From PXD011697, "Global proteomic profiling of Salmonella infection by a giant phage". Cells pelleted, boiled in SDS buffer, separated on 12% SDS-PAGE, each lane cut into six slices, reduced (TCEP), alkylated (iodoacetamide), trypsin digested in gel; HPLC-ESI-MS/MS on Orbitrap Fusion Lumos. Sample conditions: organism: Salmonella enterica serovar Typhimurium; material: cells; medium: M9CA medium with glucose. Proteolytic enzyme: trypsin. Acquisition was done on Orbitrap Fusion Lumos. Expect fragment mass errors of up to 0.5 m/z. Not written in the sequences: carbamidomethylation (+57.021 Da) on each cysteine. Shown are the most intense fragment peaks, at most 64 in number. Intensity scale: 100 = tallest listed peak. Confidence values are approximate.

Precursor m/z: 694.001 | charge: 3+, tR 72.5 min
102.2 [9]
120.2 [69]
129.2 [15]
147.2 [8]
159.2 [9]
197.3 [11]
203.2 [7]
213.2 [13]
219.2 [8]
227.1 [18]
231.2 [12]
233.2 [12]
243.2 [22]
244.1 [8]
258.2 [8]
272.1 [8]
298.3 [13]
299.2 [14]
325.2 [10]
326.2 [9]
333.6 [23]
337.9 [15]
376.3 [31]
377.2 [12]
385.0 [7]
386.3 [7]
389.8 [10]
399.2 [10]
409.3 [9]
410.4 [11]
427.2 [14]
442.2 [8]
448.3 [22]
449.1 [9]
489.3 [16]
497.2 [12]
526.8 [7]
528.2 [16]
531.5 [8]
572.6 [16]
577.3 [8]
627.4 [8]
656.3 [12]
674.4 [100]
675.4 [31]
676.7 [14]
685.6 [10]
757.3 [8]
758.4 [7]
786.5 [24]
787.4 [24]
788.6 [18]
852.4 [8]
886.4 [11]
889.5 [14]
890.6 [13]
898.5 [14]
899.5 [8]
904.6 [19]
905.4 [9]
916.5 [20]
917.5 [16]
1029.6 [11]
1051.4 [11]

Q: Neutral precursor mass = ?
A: Take the m/z, subtract 1.00728, multiply what remains by 3, and you get 2078.981 Da.

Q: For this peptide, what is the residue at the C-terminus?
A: Lysine [K].

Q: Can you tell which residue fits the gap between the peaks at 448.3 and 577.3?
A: Measured gap 129.0 versus residue mass 129.0: a match to glutamate (E).

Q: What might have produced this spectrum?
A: QGLQSCTEFLELPEATEK
Conf.: firm

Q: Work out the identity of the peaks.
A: imm(F) 120.2; y1-H2O+ 129.2; y1+ 147.2; y2-H2O+ 258.2; b3+ 299.2; y6++ or b6++ 337.9; y3+ 377.2; b4-H2O+ 409.3; b4+ 427.2; y4+ 448.3; y4+ 13C 449.1; y5+ 577.3; b6-H2O+ or y6-H2O+ 656.3; y6+ 674.4; y6+ 13C 675.4; b7-H2O+ 757.3; y7+ 787.4; b15++ 852.4; b8-H2O+ 886.4; y8-H2O+ 898.5; b8+ 904.6; b8+ 13C 905.4; y8+ 916.5; y9+ 1029.6; b9+ 1051.4

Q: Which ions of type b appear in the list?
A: b3, b4, b8, b9 and b15.

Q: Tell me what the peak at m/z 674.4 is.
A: That's y6+ at m/z 674.4, in other words the last 6 residues (PEATEK), charge 1+.

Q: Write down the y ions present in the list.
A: y1, y3, y4, y5, y6, y7, y8 and y9.